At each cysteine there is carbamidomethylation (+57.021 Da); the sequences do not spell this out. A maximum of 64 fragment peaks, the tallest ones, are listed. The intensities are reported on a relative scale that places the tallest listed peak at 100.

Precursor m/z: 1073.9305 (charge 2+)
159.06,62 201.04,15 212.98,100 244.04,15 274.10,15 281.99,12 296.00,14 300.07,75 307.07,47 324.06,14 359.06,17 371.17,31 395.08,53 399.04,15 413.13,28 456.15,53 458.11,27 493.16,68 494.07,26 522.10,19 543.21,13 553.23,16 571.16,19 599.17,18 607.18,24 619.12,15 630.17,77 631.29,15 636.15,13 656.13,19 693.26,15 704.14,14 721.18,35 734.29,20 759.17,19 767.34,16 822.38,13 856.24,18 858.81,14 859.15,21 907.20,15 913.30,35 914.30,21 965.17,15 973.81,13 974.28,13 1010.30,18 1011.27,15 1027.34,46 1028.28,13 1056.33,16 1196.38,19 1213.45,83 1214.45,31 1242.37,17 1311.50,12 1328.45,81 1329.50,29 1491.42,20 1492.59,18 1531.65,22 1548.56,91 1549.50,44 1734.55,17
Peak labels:
* 307.07 = y2
* 493.16 = y3
* 630.17 = y4
* 759.17 = y5
* 856.24 = y6
* 913.30 = y7
* 1027.34 = y8
* 1213.45 = y10
* 607.18 = y10++
* 1328.45 = y11
* 1491.42 = y12
* 1548.56 = y13
* 1734.55 = y14
* 973.81 = y16++
* 201.04 = b2
* 413.13 = b4
* 599.17 = b5
* 656.13 = b6
* 1010.30 = y8-NH3
* 1196.38 = y10-NH3
* 1311.50 = y11-NH3
* 858.81 = y14-H2O++
* 395.08 = b4-H2O
* 571.16 = a5
* 159.06 = immonium W
* 494.07 = y3 iso1
* 631.29 = y4 iso1
* 914.30 = y7 iso1
* 1011.27 = y8-NH3 iso1
* 1028.28 = y8 iso1
* 1214.45 = y10 iso1
* 1329.50 = y11 iso1
* 1492.59 = y12 iso1
* 1549.50 = y13 iso1
ID: (ac)-ASPDWGYDGENGPEHWCK
Confidence: firm, 99%
Elemental formula: C94H123N25O32S | Calculated mass: 2145.8487 Da | Precursor error: -1.0 ppm | Intensity explained: 62% | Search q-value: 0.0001 | Stretches of unproven order: A1-S2, P3-D4, G9-E10, C17-K18

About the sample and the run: Digested with trypsin. Precursor fragmentation: HCD. Expect fragment mass errors of up to 0.5 m/z.